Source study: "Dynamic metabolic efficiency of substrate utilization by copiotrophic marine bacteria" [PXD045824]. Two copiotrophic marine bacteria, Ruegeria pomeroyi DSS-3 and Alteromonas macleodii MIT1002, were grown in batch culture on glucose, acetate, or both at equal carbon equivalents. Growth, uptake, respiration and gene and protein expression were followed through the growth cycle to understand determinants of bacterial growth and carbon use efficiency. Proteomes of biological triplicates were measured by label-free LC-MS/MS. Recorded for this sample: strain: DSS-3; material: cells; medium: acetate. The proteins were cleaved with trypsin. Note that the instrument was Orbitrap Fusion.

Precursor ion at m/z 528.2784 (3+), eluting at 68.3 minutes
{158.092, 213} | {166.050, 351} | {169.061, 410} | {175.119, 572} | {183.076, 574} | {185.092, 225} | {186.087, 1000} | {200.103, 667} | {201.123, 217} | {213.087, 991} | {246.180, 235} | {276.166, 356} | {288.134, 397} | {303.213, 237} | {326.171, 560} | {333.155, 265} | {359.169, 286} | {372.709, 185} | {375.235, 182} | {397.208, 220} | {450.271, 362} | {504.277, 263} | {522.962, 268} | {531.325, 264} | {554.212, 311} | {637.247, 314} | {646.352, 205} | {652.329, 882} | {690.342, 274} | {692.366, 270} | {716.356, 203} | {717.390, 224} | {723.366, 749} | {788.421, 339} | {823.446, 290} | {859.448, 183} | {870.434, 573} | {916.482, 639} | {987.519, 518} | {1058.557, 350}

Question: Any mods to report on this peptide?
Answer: No, none.

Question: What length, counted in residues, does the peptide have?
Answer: Length: 16 residues.

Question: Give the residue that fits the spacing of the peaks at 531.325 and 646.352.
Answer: The match is aspartate (D): gap 115.027, residue mass 115.027.

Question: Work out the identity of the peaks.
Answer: 303.213 is y2 +RK, 531.325 is y4 +LD, 646.352 is y5 +D, 717.390 is y6 +A, 788.421 is y7 +A, 916.482 is y9 +GA, 987.519 is y10 +A, 1058.557 is y11 +A, 692.366 is y14++ +PDL, 200.103 is b2 +AQ, 183.076 is b2-NH3, 326.171 is internal-PDL, 397.208 is internal-PDLA

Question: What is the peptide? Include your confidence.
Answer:
- AQPDLAAGAAADLDRK: high
Another precursor seems to contribute: ANFASDGFVK, charge 2, m/z 528.26; its peaks: 186.087 is b2, 246.180 is y2, 333.155 is b3, 450.271 is y4, 652.329 is y6, 723.366 is y7, 870.434 is y8